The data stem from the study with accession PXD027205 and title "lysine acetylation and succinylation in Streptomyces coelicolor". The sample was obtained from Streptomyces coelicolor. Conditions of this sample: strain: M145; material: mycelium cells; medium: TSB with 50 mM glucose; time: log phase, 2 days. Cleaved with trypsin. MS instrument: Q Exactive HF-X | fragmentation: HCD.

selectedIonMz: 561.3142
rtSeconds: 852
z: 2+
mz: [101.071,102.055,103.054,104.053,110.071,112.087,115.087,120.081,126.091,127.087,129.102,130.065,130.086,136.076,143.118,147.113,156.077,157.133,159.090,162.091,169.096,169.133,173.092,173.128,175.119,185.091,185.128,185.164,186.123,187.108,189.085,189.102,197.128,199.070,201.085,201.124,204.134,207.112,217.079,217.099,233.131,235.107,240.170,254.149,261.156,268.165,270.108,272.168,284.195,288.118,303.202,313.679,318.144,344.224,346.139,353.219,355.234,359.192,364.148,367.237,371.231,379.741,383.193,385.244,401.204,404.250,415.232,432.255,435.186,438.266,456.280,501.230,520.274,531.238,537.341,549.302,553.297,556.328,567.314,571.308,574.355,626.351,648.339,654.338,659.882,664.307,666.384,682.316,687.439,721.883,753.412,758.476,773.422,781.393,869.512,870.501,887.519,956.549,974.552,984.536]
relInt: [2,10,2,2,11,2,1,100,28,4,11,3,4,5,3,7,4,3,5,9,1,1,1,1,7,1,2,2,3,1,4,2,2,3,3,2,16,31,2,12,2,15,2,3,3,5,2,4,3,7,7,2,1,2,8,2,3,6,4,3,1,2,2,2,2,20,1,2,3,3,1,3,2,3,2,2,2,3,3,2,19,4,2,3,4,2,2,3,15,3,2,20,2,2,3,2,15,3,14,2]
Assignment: FSEALK[Acetyl]TVGK (confidence 99%)
Formula: C51H84N12O16; Precursor error: +0.9 ppm; Cleavages seen: 9 of 9; Species: Streptomyces coelicolor; Observed mass: 1120.614 Da; Residues whose order the peaks leave open: none
Marked peaks: 120.081 [imm(F)]; 207.112 [a2]; 126.091 [imm(K(ac)-NH3)]; 758.476 [y7]; 404.250 [y4]; 574.355 [y5]; 204.134 [y2]; 235.107 [b2]; 887.519 [y8]; 687.439 [y6]; 974.552 [y9]; 217.099 [b2-H2O]; 129.102 [y1-H2O]; 102.055 [imm(E)]; 346.139 [b3-H2O]; 303.202 [y3]; 147.113 [y1]; 288.118 [int. SEA]; 130.086 [y1-NH3]; 364.148 [b3]; 284.195 [int. LK[Acetyl]]; 869.512 [y8-H2O]; 143.118 [imm(K(ac))]; 355.234 [int. ALK[Acetyl]]; 201.085 [int. EA]; 435.186 [b4]; 157.133 [int. AL-CO]; 186.123 [y2-H2O]; 185.128 [int. AL]; 385.244 [int. LK[Acetyl]T]; 344.224 [y6++]; 201.124 [int. TV]; 270.108 [int. SEA-H2O]; 379.741 [y7++]; 401.204 [int. SEAL]; 173.128 [int. TV-CO]; 173.092 [int. EA-CO]; 456.280 [int. ALK[Acetyl]T]; 371.231 [y7-NH3++]; 187.108 [y2-NH3]